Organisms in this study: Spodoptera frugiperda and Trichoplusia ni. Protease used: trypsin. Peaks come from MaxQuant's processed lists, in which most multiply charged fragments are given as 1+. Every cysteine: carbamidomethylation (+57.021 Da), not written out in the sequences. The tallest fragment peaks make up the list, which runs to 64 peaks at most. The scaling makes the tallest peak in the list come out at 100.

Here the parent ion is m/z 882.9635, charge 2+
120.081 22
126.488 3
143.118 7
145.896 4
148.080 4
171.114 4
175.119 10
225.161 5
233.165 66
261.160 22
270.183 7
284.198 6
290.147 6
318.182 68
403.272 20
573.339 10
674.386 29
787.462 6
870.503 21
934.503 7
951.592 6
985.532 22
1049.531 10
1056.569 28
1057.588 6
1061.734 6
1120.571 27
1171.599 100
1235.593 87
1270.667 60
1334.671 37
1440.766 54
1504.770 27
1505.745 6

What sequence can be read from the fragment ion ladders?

The precursor appears at m/z 882.9635 with charge 2+; its neutral mass is 1763.912 Da.

y ladder from the C-terminus, baseline water + proton = 19.018:
y1 175.119: +156.101 = R
y2 290.147: +115.028 = D
y? 573.339: +283.192 = a gap of unknown composition
y? 674.386: +101.047 = T
y? 787.462: +113.076 = L/I
y? 934.503: +147.041 = M(+15.99)
y? 1049.531: +115.028 = D
y? 1120.571: +71.040 = A
y? 1235.593: +115.022 = D
y? 1334.671: +99.078 = V
y? 1504.770: +170.099 = a gap that may be A + V, or G + L/I (this step gives no order)
Gap between the last y ion and the whole peptide (MH+): 260.15 = a gap that may be F + L/I (this step gives no order)

Here is the b series, read from the N-terminus and starting from a proton (1.007):
b2 261.160: +260.153 = a gap that may be F + L/I (this step gives no order)
b3 318.182: +57.022 = G

Between the cleavages of b 318.182 and y 1334.671, by the precursor mass: 113.07 = L/I

So far the sequence reads (260.153 Da)GLVDADM[Oxidation]LT(283.192 Da)DR, with masses in place of the unread parts. L stands for leucine or isoleucine, which have the same mass.

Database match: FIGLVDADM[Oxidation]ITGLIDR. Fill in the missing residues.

FI accounts for the 260.153 gap (calc. 260.152).
GLI accounts for the 283.192 gap (calc. 283.190).
Its calculated mass is 1763.913 Da, and the precursor gives 1763.912.

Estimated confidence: 99%
Peak labels: y1 = 175.12, y2 = 290.15, y5 = 573.34, y6 = 674.39, y7 = 787.46, y8 = 934.50, y9 = 1049.53, y10 = 1120.57, y11 = 1235.59, y12 = 1334.67, y14 = 1504.77, b2 = 261.16, b3 = 318.18, y8-CH4SO = 870.50, y9-CH4SO = 985.53, y10-CH4SO = 1056.57, y11-CH4SO = 1171.60, y12-CH4SO = 1270.67, y14-CH4SO = 1440.77, a2 = 233.17, internal IG-CO = 143.12, internal IG = 171.11, internal GLV = 270.18, internal IGL = 284.20, imm(F) = 120.08